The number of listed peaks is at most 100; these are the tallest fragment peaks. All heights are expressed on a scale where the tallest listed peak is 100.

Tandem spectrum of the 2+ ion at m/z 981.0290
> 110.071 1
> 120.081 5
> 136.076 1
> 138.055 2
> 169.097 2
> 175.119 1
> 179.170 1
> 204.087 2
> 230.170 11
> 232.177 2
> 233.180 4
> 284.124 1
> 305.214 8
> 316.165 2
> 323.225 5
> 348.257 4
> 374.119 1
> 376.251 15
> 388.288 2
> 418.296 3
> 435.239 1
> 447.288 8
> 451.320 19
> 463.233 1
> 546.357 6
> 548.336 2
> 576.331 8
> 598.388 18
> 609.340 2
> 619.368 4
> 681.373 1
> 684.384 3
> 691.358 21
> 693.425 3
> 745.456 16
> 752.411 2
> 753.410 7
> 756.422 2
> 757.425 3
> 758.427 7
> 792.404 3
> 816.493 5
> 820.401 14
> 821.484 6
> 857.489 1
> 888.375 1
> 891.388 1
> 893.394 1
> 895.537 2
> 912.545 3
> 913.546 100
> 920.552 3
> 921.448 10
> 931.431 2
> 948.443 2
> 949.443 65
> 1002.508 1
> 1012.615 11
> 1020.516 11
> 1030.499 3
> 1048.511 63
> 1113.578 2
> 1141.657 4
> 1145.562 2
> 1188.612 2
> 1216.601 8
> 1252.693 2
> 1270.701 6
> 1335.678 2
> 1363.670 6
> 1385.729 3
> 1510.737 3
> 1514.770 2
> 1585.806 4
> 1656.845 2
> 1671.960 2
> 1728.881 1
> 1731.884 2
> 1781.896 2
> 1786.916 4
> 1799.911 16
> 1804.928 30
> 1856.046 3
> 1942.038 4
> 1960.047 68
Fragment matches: y1 (451.320), y2 (598.388), y3 (745.456), y4 (816.493), y5 (913.546), y6 (1012.615), y7 (1141.657), y8 (1270.701), y9 (1385.729), y10 (1514.770), y11 (1585.806), b1 (376.251), b2 (447.288), b3 (576.331), b4 (691.358), b5 (820.401), b6 (949.443), b7 (1048.511), b8 (1145.562), b9 (1216.601), b10 (1363.670), b11 (1510.737), y8-H2O (1252.693), b6-H2O (931.431), b7-H2O (1030.499), a1 (348.257), a3 (548.336), a5 (792.404), a6 (921.448), a7 (1020.516), a9 (1188.612), a10 (1335.678), internal PA (169.097), internal PAF (316.165), internal EDE (374.119), internal PAFF (463.233), immonium F (120.081), intact tag (305.214)
Interpretation: [TMTpro]-AAEDEEVPAFFK[TMTpro]
Reliability: firm
Modified residues: a TMTpro tag on the N-terminus and a TMTpro tag on K12; Molecular formula: C78[13C]14H139N15[15N]4O27; Mass error: -0.2 ppm; Intensity explained: 66%; Bond coverage: 11 of 11; Organism: Rattus norvegicus; Observed mass: 1960.043 Da

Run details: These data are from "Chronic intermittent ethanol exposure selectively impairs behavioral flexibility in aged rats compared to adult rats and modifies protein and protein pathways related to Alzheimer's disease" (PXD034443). Sample origin: Rattus norvegicus. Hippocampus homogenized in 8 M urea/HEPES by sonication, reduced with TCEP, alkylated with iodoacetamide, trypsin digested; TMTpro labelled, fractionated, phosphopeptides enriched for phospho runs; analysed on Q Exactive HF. Sample conditions: material: hippocampus; time: young adult (8 weeks old at start); tmt mix: ethanol gavage and water gavage rats; fraction: 20. Enzymatic digestion was performed using trypsin. The measurements were made on Q Exactive HF.